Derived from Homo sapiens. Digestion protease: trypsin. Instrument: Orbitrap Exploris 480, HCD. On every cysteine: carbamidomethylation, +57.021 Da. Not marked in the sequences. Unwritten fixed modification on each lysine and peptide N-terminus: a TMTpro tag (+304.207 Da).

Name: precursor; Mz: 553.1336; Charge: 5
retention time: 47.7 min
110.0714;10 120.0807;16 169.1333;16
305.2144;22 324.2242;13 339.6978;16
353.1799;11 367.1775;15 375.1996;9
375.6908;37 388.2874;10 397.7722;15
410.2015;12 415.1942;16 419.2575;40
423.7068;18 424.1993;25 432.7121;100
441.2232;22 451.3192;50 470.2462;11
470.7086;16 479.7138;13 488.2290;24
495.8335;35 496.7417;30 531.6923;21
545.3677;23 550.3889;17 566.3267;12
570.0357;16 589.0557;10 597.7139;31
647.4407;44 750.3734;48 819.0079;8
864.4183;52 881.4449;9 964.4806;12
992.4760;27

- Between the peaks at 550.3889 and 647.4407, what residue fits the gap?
  The difference is 97.0518, which corresponds to proline (P), residue mass 97.0528.

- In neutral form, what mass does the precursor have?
  The expression (m/z − 1.00728) × 5 evaluates to 2760.632 Da.

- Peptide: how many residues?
  A total of 14 residues.

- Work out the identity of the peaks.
  451.3192 [y1] | 550.3889 [y2] | 647.4407 [y3] | 324.2242 [y3++] | 397.7722 [b2++] | 495.8335 [b4++] | 545.3677 [b5++] | 531.6923 [b7+++] | 570.0357 [b8+++] | 305.2144 [tag ion]

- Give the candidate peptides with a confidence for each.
  KGPVVAKDT[Phospho]PEPVK (0.99)

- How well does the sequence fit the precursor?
  A theoretical m/z of 553.1332 puts the error at +0.7 ppm.

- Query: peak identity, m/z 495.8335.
  The ion b4++ gives the peak at m/z 495.8335; it corresponds to the first 4 residues (KGPV), charge 2+.